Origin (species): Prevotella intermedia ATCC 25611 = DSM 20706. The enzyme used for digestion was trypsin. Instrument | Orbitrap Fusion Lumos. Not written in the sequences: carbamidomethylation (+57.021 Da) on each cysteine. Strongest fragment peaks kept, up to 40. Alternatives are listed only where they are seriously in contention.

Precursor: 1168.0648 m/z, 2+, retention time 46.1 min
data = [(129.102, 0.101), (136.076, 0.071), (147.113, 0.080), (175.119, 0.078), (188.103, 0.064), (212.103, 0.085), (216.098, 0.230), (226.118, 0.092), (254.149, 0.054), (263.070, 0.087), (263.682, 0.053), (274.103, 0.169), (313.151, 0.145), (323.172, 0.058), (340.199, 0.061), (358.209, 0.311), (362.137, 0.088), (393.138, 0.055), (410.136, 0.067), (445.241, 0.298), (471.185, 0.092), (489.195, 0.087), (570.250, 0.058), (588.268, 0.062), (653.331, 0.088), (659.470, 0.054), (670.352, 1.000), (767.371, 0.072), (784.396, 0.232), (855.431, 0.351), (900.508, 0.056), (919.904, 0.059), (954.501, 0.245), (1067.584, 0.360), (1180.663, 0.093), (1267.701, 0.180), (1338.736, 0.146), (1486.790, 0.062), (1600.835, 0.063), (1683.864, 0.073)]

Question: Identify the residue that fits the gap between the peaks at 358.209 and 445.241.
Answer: The difference is 87.032, which corresponds to serine (S), residue mass 87.032.

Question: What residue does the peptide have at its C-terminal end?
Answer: Lysine (K).

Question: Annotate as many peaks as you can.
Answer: 147.113: y1 +K; 358.209: y3 +PN; 445.241: y4 +S; 670.352: y6 +PQ; 784.396: y7 +N; 855.431: y8 +A; 954.501: y9 +V; 1067.584: y10 +I; 1180.663: y11 +I; 1267.701: y12 +S; 1338.736: y13 +A; 1600.835: y15 +DF; 216.098: b2 +NT; 489.195: b5 +SGE; 588.268: b6 +V; 129.102: y1-H2O; 340.199: y3-H2O; 653.331: y6-NH3; 767.371: y7-NH3; 1683.864: y16-CH4SO; 471.185: b5-H2O; 570.250: b6-H2O; 188.103: a2; 212.103: internal NP; 226.118: internal PQ; 263.070: internal M(ox)D; 274.103: internal SGE; 313.151: internal PQS; 362.137: internal VM(ox)D; 410.136: internal M(ox)DF

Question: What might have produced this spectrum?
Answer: {"NTSGEVM(ox)DFASIIVANPQSPNK": "99%"}

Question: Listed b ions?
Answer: b2, b5 and b6.

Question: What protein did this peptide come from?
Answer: TonB-dependent receptor (CUB97_06730, A0A2M8M9Q3), residues 94 to 115 (not unique: other genes encoding it, 6).

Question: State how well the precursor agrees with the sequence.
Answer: The m/z should be 1168.0654 in theory, so the error is -0.5 ppm.